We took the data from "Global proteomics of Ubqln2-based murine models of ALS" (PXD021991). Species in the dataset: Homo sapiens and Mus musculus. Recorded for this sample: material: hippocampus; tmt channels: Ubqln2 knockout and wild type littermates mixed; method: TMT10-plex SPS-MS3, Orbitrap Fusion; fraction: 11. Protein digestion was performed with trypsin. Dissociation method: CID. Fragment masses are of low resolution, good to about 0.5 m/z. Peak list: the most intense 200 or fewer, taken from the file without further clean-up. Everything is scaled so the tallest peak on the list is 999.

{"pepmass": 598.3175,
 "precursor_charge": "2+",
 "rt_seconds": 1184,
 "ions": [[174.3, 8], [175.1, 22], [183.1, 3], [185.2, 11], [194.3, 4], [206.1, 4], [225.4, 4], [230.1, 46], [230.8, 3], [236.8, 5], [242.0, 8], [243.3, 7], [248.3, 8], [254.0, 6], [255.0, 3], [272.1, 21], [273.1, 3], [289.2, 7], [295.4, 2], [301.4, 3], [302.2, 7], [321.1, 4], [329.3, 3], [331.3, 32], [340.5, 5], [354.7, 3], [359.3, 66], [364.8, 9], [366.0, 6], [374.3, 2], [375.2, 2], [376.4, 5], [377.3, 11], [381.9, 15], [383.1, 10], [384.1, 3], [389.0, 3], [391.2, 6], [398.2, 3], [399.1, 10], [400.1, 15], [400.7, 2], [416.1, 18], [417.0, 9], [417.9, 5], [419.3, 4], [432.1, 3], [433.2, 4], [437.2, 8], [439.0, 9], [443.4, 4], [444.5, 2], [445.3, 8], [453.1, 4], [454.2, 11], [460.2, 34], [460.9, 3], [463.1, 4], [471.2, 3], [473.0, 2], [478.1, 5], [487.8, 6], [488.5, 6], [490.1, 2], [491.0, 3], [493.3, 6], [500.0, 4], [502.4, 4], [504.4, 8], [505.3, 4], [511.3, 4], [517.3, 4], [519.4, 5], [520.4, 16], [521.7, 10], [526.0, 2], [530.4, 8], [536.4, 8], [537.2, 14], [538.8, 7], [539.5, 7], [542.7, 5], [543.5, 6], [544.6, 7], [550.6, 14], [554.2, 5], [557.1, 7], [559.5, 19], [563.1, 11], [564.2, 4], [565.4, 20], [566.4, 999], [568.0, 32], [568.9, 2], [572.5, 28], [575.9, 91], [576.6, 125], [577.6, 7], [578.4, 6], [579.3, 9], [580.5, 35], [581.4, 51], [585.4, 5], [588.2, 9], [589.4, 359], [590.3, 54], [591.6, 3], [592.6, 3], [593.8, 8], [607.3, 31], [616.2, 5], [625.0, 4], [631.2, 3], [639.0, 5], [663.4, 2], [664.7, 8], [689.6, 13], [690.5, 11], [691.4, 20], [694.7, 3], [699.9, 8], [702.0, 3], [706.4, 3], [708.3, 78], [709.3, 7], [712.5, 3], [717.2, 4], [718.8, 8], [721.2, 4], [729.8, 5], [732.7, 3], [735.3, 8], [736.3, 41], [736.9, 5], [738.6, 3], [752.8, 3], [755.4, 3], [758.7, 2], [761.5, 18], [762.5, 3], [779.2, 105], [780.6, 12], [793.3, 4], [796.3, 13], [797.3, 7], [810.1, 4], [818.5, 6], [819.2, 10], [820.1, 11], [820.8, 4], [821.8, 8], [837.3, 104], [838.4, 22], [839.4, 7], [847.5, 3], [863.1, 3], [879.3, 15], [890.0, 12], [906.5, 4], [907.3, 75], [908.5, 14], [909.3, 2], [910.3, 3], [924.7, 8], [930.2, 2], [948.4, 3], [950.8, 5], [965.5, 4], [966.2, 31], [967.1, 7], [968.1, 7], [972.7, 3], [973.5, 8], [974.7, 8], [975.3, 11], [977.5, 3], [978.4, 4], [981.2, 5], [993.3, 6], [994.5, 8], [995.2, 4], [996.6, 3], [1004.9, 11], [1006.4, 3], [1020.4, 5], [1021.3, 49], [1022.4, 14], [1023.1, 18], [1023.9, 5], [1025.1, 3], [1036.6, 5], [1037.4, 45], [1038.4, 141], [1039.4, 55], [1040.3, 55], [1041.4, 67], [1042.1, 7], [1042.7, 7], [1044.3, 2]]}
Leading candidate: (tmt)-ETFTAQNR
Confidence: confident, 99%
PTMs: a TMT 6/10/11-plex tag on the N-terminus | Molecular formula: C48[13C]4H83N14[15N]O17 | Calculated monoisotopic mass: 1194.6196 Da | Backbone bonds with an ion: 7 of 7 | Precursor neutral mass: 1194.620 Da | Order not shown by the fragments: none
Ion assignments: 175.1 y1; 272.1 y2-17; 331.3 a1; 359.3 b1; 460.2 b2; 607.3 b3; 708.3 b4; 709.3 b4 M+1; 736.3 y6; 779.2 b5; 837.3 y7; 838.4 y7 M+1; 907.3 b6; 908.5 b6 M+1; 1021.3 b7; 1022.4 b7 M+1